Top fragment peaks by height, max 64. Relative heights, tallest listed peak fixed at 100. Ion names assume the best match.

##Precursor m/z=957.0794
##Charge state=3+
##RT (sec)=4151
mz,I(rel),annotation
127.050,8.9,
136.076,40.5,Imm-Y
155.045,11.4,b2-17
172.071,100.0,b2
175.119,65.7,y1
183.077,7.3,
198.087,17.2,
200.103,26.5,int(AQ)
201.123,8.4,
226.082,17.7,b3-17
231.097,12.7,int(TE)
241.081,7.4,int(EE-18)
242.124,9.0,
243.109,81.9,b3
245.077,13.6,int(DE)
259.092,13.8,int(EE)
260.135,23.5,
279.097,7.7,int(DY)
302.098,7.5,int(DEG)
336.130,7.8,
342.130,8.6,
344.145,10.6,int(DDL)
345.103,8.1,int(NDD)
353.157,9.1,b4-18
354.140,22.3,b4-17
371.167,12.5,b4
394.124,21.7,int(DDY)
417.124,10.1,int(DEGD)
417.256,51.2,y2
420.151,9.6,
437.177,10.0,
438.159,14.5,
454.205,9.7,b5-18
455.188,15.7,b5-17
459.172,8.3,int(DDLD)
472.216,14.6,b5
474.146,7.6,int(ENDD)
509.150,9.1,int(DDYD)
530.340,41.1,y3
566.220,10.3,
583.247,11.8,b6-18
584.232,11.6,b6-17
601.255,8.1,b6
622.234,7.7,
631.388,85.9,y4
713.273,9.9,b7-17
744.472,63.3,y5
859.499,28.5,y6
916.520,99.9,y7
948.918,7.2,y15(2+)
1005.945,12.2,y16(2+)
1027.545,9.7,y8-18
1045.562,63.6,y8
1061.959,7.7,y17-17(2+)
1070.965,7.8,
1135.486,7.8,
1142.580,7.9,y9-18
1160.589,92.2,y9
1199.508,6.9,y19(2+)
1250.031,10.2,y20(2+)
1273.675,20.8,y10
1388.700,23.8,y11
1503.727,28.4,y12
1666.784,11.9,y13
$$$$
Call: GNAQTEEENDDYDDLDEGDLTLK[GG]R
Estimated probability: 99%
Mods: a diglycine remnant of ubiquitin on K23 | Elemental formula: C115H177N33O53 | Theoretical neutral mass: 2868.2169 Da | From protein: G-protein coupled receptor-carbon and camp sensor protein (A0A0F7SKH0) | Species: Phaffia rhodozyma | Precursor neutral mass: 2868.216 Da | Order not fixed by the main ion series: G1-N2

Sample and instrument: The origin of the sample is Phaffia rhodozyma. The sample: strain: CBS 6938; genotype: wild type; material: cells; time: 12 h culture; extract: K-ε-GG ubiquitin remnant peptide enrichment. Digestion enzyme: trypsin. Which instrument and fragmentation? Q Exactive HF-X and HCD.